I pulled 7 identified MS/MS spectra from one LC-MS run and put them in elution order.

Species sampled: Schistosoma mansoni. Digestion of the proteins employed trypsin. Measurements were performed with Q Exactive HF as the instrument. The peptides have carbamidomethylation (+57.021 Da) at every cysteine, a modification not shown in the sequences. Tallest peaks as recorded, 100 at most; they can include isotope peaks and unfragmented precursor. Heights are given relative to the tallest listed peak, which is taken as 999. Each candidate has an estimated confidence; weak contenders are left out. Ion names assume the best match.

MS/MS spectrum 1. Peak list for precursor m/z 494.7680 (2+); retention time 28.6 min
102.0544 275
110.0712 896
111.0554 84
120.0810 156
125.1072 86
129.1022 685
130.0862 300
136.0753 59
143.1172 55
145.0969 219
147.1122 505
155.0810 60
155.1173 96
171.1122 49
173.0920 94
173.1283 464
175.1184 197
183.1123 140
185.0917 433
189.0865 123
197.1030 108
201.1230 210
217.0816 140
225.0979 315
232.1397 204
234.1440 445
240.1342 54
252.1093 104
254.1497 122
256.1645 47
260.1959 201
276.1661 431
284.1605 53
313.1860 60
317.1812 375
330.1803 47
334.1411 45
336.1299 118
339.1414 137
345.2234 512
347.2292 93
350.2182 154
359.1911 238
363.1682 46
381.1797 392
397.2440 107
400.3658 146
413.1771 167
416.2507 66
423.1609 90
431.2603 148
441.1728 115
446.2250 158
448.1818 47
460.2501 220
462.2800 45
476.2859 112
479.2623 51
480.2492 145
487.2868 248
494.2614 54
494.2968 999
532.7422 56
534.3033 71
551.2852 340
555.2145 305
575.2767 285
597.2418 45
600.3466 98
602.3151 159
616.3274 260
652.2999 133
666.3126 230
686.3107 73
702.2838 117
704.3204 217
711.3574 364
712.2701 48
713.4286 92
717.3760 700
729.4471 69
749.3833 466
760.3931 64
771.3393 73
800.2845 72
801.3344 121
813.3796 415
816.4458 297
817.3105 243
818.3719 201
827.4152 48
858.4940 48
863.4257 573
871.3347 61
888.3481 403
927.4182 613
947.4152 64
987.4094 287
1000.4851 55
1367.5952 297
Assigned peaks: y1 (147.1122), y3 (359.1911), y4 (446.2250), y6 (616.3274), y7 (717.3760), y8 (816.4458), b2 (173.0920), y1-H2O (129.1022), y1-NH3 (130.0862), b2-H2O (155.0810), b3-H2O (254.1497), a2 (145.0969)
Rank 1: ATVTGLSPDK
Match probability: 0.99
Alternative assignments: n/a
Chemical formula: C42H73N11O16
Explained intensity: 18%
Cleavages seen: 6 of 9
Source protein: Titin (A0A5K4F423)
Measured neutral mass: 987.521 Da
Looks chimeric with: LSESHNFDAVM[+15.9949]SK (3+, m/z 494.23): b2 (201.1230), y2 (234.1440), y3 (381.1797), y4 (480.2492), y5 (551.2852), y6 (666.3126), y7 (813.3796), y8 (927.4182), y12 (1367.5952)

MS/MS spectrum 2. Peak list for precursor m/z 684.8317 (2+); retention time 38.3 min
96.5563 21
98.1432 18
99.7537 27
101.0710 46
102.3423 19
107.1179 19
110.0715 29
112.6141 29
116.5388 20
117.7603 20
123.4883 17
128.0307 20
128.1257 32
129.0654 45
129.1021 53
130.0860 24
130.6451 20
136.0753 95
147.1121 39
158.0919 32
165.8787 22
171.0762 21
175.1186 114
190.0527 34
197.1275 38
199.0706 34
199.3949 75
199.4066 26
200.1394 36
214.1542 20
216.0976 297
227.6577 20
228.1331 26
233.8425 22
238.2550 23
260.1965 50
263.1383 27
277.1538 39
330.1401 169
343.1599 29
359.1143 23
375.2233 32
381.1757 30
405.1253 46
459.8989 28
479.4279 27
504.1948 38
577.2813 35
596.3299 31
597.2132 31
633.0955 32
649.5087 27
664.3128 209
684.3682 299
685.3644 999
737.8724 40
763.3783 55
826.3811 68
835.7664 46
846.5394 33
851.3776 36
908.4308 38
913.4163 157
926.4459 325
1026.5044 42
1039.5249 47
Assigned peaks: y1 (147.1121), y2 (260.1965), y3 (375.2233), y5 (577.2813), y6 (664.3128), y7 (763.3783), y8 (926.4459), y9 (1039.5249), b2 (216.0976), b3 (330.1401), y1-H2O (129.1021), y1-NH3 (130.0860), y8-H2O (908.4308), b2-NH3 (199.0706), internal-NI-CO (200.1394), internal-NI (228.1331), internal-YV (263.1383), internal-IY (277.1538), internal-SSDD (405.1253), imm Y (136.0753)
Rank 1: TNNIYVSSDDIK
Match probability: 0.99
Alternative assignments: n/a
Chemical formula: C58H93N15O23
Explained intensity: 37%
Cleavages seen: 9 of 11
Source protein: Pre-mRNA-processing-splicing factor 8 (A0A5K4F5C0)
Measured neutral mass: 1367.649 Da

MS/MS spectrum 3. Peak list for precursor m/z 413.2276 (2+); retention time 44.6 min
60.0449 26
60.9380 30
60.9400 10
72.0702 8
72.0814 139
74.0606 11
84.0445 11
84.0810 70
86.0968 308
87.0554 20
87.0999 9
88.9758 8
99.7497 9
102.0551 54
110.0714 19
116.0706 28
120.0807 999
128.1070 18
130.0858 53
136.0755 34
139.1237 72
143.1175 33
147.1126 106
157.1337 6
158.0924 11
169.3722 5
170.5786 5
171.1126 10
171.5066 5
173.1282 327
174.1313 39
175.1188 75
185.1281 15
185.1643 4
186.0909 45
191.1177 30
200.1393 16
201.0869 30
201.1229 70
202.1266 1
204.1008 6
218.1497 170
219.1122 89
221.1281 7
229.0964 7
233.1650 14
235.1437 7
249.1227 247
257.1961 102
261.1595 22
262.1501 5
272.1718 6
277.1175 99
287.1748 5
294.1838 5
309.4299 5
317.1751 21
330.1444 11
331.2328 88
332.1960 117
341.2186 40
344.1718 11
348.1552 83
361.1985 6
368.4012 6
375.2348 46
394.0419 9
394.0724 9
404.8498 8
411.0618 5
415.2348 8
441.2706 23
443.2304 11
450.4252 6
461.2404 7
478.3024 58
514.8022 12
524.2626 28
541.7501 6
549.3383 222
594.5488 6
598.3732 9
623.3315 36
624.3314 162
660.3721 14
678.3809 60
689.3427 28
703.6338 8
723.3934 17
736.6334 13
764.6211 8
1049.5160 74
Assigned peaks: y1 (147.1126), y2 (218.1497), y3 (331.2328), y4 (478.3024), y5 (549.3383), y6 (678.3809), b2 (277.1175), b3 (348.1552), y1-NH3 (130.0858), y2-H2O (200.1393), y2-NH3 (201.1229), y6-H2O (660.3721), b3-H2O (330.1444), a2 (249.1227), internal-LA-CO (157.1337), internal-LA (185.1281), internal-AF-CO (191.1177), internal-EA (201.0869), internal-AF (219.1122), internal-FL-CO (233.1650), internal-FL (261.1595), internal-AFL (332.1960), internal-EAFL (461.2404), imm E-H2O (84.0445), imm K-NH3 (84.0810), imm L/I (86.0968), imm E (102.0551), imm F (120.0807), imm L/I iso1 (87.0999), y2-NH3 iso1 (202.1266)
Rank 1: FEAFLAK
Match probability: 0.99
Alternative assignments: n/a
Chemical formula: C41H60N8O10
Explained intensity: 64%
Cleavages seen: 6 of 6
Source protein: 2-oxoglutarate dehydrogenase complex component E1 (A0A3Q0KF78)
Measured neutral mass: 824.441 Da

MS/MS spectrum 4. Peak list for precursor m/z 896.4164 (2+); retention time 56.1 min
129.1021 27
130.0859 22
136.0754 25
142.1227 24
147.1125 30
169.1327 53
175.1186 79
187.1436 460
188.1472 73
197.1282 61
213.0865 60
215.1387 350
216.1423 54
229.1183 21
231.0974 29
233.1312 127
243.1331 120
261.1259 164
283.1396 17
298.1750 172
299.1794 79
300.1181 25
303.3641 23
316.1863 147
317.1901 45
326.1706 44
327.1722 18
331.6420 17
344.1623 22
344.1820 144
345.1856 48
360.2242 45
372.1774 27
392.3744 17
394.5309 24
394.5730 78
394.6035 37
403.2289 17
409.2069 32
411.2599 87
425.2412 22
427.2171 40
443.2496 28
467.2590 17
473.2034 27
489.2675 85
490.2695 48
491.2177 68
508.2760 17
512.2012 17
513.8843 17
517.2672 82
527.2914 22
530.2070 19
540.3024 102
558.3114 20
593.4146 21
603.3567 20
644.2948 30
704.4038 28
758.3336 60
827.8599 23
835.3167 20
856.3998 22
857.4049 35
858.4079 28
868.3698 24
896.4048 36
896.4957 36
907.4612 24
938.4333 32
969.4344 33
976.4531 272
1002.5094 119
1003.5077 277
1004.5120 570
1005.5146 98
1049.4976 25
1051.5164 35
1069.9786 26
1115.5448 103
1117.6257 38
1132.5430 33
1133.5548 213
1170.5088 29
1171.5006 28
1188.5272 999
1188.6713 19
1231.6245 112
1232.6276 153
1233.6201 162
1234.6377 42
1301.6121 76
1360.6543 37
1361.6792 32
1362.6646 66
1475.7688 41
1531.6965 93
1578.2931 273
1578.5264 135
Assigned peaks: y1 (175.1186), y4 (517.2672), y8 (976.4531), y10 (1188.5272), y11 (1301.6121), y13 (1531.6965), b2 (261.1259), b4 (491.2177), y10-H2O (1170.5088), b2-CH4SO (197.1282), b3-CH4SO (298.1750), b3-H2O (344.1623), b4-CH4SO (427.2171), b4-H2O (473.2034), b5-CH4SO (540.3024), b9-CH4SO (969.4344), a2 (233.1312), internal-LPD (326.1706), internal-LTE (344.1820), b3-CH4SO iso1 (299.1794), internal-LPD iso1 (327.1722), internal-LTE iso1 (345.1856)
Rank 1: M[+15.9949]LTELPDGCLELNDR
Match probability: 0.99
Alternative assignments: n/a
Chemical formula: C73H122N20O28S2
Explained intensity: 34%
Cleavages seen: 6 of 14
Source protein: Glucosidase 2 subunit beta (A0A3Q0KLU8)
Measured neutral mass: 1790.818 Da

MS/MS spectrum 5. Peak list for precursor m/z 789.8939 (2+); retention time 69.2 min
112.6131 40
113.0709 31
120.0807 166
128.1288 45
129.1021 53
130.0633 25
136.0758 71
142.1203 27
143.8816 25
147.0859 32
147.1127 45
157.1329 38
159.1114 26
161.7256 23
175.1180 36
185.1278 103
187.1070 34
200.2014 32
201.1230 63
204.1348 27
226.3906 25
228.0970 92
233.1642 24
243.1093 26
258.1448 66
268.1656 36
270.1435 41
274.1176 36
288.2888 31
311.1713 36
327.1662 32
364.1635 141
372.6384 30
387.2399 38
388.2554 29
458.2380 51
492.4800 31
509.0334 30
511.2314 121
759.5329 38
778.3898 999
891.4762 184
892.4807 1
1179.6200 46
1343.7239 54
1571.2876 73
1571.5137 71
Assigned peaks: y1 (147.1127), y2 (204.1348), y3 (364.1635), y4 (511.2314), y7 (778.3898), y8 (891.4762), y1-H2O (129.1021), y2-NH3 (187.1070), b3-H2O (228.0970), b4-H2O (327.1662), internal-IPG (268.1656), imm F (120.0807), y8 iso1 (892.4807)
Rank 1: GTSVEDVIPGLFCGK
Match probability: 0.90
Alternative assignments: n/a
Chemical formula: C69H111N17O23S
Explained intensity: 58%
Cleavages seen: 6 of 14
Measured neutral mass: 1577.773 Da

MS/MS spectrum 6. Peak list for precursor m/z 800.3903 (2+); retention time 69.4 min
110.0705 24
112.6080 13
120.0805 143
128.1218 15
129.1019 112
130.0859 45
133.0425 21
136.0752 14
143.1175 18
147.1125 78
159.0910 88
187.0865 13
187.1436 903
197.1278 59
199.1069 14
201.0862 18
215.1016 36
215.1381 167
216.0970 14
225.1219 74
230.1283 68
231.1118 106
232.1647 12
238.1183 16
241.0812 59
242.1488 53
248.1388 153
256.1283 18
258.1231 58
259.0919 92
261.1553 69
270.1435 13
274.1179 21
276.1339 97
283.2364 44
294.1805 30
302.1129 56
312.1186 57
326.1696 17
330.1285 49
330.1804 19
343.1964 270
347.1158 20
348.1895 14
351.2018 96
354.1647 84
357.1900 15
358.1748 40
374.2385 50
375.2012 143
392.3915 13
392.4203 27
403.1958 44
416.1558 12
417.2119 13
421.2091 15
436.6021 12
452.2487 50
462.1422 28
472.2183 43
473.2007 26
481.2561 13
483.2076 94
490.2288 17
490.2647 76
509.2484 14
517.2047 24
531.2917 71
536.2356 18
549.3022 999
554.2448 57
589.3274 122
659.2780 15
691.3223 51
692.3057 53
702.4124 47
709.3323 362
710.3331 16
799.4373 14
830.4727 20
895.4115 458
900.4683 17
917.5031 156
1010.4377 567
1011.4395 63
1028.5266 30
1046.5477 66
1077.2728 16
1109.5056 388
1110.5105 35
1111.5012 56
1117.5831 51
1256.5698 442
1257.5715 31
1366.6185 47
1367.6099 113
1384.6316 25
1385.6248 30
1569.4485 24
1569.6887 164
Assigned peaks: y1 (147.1125), y2 (261.1553), y3 (374.2385), y5 (589.3274), y6 (702.4124), y7 (830.4727), y8 (917.5031), y9 (1046.5477), y10 (1117.5831), b2 (225.1219), b3 (354.1647), b4 (483.2076), b5 (554.2448), y1-H2O (129.1019), y1-NH3 (130.0859), y8-NH3 (900.4683), y9-H2O (1028.5266), b5-H2O (536.2356), a2 (197.1278), a3 (326.1696)
Rank 1: [-17.0265]-QLEEAESQLSQLNK
Match probability: 0.90
Alternative assignments: n/a
Chemical formula: C67H110N18O27
Explained intensity: 14%
Cleavages seen: 11 of 13
Measured neutral mass: 1598.766 Da
Looks chimeric with: TIQFVDWCPTGFK (2+, m/z 799.89): b2 (215.1381), y2 (294.1805), b3 (343.1964), y3 (351.2018), y4 (452.2487), b4 (490.2647), y5 (549.3022), y6 (709.3323), y7 (895.4115), y8 (1010.4377), y9 (1109.5056), y10 (1256.5698), y11 (1384.6316)

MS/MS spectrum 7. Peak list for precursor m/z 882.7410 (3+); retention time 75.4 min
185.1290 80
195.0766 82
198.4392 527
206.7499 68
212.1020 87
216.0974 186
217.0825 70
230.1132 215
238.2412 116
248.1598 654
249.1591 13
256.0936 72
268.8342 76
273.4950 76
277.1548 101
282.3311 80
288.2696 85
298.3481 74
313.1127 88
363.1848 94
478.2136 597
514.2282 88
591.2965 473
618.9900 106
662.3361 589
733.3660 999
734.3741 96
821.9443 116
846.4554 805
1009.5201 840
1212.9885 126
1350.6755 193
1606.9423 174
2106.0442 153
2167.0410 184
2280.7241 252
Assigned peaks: y2 (248.1598), y3 (363.1848), y4 (478.2136), y5 (591.2965), y6 (662.3361), y7 (733.3660), y8 (846.4554), y9 (1009.5201), b4-H2O (313.1127), a3 (216.0974), internal-LA (185.1290), internal-TQ-H2O (212.1020), internal-ES (217.0825), internal-TQ (230.1132), internal-YL-CO (249.1591), internal-YL (277.1548), y7 iso1 (734.3741)
Rank 1: GGESVSQAEWFTETQYLAAIDDTK
Match probability: 0.90
Alternative assignments: n/a
Chemical formula: C116H172N28O43
Explained intensity: 69%
Cleavages seen: 8 of 23
Source protein: Kinesin heavy chain (A0A3Q0KBF8)
Measured neutral mass: 2645.201 Da